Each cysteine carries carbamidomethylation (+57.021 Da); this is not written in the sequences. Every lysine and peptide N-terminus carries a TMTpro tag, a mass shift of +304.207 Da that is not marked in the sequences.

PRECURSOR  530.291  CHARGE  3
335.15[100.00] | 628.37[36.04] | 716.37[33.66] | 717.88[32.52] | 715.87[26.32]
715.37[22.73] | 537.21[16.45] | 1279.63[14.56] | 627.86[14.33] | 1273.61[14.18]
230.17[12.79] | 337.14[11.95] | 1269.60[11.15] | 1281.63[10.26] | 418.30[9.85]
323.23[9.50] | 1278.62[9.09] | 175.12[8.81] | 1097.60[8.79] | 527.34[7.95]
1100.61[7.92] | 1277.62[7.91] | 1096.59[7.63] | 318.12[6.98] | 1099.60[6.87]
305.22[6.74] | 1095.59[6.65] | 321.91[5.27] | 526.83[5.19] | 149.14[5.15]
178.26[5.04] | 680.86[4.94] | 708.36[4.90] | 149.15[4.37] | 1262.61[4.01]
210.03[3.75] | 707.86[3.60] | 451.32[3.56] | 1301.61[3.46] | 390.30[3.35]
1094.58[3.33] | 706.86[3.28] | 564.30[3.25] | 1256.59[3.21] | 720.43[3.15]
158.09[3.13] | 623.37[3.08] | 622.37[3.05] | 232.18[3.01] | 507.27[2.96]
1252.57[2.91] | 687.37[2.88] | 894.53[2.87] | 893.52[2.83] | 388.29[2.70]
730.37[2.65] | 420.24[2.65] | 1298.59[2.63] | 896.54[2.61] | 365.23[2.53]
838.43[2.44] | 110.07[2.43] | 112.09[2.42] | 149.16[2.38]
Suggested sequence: ISKDSDCR - fairly confident, 95%
Modifications: only the fixed ones; Formula: C53[13C]14H115N15[15N]4O22S; Theoretical neutral mass: 1587.8536 Da; Matched intensity: 30%; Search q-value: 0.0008; Source protein: Delta(3,5)-Delta(2,4)-dienoyl-CoA isomerase, mitochondrial (Ech1, O35459); Location: 95-102; Taxon: Mus musculus; Measured neutral mass: 1587.851 Da
Peak assignments: 175.12 (y1); 335.15 (y2); 537.21 (y4); 418.30 (b1); 526.83 (b4^2+); 627.86 (b6^2+); 158.09 (y1-NH3); 318.12 (y2-NH3); 390.30 (a1); 112.09 (immonium R-NH3); 305.22 (tag ion)

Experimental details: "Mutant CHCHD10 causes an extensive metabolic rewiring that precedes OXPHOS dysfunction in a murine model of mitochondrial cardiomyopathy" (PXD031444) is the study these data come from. The material is from Mus musculus. The sample: material: heart. Enzyme: trypsin. The instrument was Orbitrap Fusion Lumos, and the fragmentation method was HCD.